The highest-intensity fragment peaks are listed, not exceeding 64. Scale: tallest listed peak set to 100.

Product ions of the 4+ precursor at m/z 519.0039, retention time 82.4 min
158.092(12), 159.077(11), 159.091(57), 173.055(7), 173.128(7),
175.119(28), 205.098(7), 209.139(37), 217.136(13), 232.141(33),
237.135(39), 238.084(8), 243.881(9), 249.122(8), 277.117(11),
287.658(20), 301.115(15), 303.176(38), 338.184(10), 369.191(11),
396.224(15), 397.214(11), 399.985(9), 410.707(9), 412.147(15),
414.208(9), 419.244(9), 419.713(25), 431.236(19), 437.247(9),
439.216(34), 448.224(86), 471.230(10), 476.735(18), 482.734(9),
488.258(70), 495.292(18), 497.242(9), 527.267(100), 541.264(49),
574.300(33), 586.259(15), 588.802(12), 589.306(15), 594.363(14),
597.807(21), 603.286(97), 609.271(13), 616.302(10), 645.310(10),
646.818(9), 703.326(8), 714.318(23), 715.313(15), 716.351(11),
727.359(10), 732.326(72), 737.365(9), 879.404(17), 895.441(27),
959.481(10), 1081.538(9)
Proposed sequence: HVTVHYTGWLFEN[+0.9840]GQAGR (prob. 0.99)
PTMs: deamidation on N13
Elemental formula: C94H133N27O27
Calculated mass: 2071.9864 Da
Explained intensity: 71%
Bonds covered: 16 of 17
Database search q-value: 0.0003
From protein: Peptidyl-prolyl cis-trans isomerase (fbp, Q1LQ78)
Species: Cupriavidus metallidurans
Observed mass: 2071.986 Da
Order not shown by the fragments: H1-V2
Annotated peaks: 603.286 y6 | 448.224 b8^2 | 732.326 y7 | 488.258 y5 | 159.091 immonium W | 541.264 b9^2 | 237.135 b2 | 303.176 y3 | 209.139 a2 | 439.216 b8-H2O^2 | 232.141 y2 | 175.119 y1 | 895.441 b8 | 419.713 b7^2 | 714.318 y7-H2O | 597.807 b10^2 | 287.658 b5^2 | 431.236 y4 | 879.404 y8 | 586.259 y6-NH3 | 589.306 b10-H2O^2+i | 301.115 int. N[+0.9840]GQ | 158.092 y1-NH3 | 588.802 b10-H2O^2 | 369.191 b6^2 | 277.117 int. FE | 159.077 int. TG | 471.230 y5-NH3 | 338.184 b3 | 737.365 b6 | 414.208 y4-NH3 | 410.707 b7-H2O^2 | 419.244 b4-H2O | 437.247 b4 | 249.122 int. FE-CO | 173.055 int. N[+0.9840]G

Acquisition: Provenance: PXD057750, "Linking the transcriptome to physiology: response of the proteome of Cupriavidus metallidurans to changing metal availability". The biological material was derived from Cupriavidus metallidurans CH34. Experimental condition: medium: Tris-buffered mineral salt medium with sodium gluconate. Digestion of the proteins employed trypsin. Measured on Orbitrap Exploris 480 (HCD).